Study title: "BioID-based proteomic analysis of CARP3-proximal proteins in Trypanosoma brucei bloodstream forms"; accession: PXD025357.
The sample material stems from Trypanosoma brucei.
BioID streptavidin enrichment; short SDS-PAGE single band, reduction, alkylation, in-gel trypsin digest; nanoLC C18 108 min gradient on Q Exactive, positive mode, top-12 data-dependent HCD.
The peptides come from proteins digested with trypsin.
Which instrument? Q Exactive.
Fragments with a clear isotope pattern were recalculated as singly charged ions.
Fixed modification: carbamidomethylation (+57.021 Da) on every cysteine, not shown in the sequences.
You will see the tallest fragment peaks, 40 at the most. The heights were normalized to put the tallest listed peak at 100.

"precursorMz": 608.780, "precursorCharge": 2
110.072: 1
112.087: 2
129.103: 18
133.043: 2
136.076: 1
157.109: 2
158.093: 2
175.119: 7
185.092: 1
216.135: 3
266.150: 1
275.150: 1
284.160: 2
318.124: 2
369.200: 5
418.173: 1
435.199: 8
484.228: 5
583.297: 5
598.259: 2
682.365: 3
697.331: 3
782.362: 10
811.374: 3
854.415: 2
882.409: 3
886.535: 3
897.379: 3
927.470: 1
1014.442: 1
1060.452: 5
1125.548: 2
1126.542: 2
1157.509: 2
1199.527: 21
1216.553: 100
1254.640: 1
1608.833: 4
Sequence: RYDYVNACR (0.99)
Explained intensity: 64%
Cleavages seen: 7 of 8
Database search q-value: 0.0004
From protein: Sarcoplasmic reticulum glycoprotein, putative (Tb04.1H19.730, Q584E9)
Precursor neutral mass: 1215.545 Da
Order not shown by the fragments: Y2-D3
Matched peaks: {"immonium R-NH3": 112.087, "immonium C(cam)": 133.043, "immonium Y": 136.076, "y1-H2O": 157.109, "y1-NH3": 158.093, "y1": 175.119, "y2-NH3": 318.124, "b3-NH3": 418.173, "b3": 435.199, "b4": 598.259, "b5": 697.331, "y6": 782.362, "b6": 811.374, "a7": 854.415, "b7": 882.409, "y8": 1060.452, "prec": 1216.553}